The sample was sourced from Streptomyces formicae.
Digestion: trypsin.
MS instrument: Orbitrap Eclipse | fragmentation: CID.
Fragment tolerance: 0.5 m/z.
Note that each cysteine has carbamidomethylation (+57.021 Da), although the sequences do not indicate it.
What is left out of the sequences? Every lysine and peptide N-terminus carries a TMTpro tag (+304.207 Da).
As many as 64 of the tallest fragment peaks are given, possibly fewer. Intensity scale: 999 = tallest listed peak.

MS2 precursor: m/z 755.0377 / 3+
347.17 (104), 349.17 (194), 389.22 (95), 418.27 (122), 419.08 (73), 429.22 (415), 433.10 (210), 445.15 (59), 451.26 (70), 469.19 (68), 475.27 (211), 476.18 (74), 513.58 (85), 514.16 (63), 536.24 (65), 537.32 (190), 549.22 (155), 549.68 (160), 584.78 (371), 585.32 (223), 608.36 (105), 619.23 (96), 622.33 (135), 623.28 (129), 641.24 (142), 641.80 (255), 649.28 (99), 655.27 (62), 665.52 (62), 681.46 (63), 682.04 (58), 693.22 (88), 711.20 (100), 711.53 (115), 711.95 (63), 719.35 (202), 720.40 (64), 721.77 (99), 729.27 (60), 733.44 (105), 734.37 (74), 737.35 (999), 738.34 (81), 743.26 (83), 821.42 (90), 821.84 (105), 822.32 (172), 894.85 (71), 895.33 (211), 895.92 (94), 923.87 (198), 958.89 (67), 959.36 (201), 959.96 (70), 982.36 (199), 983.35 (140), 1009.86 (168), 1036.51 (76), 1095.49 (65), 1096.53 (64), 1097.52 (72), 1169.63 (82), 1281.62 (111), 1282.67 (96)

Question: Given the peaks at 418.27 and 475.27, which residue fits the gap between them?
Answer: That is a gap of 57.00, so it matches glycine (G) (residue mass 57.02).

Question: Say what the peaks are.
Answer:
| m/z | ion |
|---|---|
| 347.17 | y3 |
| 418.27 | y4 |
| 475.27 | y5 |
| 476.18 | y5 isotope |
| 549.22 | b2 |
| 584.78 | b9²⁺ |
| 619.23 | y12²⁺ |
| 622.33 | y6 |
| 641.80 | b10²⁺ |
| 655.27 | y13²⁺ |
| 681.46 | y14-H2O²⁺ |
| 733.44 | y7-H2O |
| 821.84 | b13²⁺ |
| 822.32 | y8 |
| 894.85 | b14²⁺ |
| 923.87 | b15²⁺ |
| 958.89 | b16²⁺ |
| 982.36 | y9 |
| 983.35 | y9 isotope |
| 1095.49 | y10 |
| 1097.52 | b8 |
| 1281.62 | b10 |
| 1282.67 | b10 isotope |

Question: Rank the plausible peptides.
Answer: {"EDFSTAAAALCAEFGATAR": 0.99}

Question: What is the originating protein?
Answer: Putative calcium binding protein (KY5_3550c, A0A291QAI0), residues 28 to 46.

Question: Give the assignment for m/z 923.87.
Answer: The ion b15²⁺ gives the peak at m/z 923.87; it corresponds to the first 15 residues (EDFSTAAAALCAEFG), charge 2+.

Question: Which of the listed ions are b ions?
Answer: b2, b8, b9, b10, b13, b14, b15 and b16.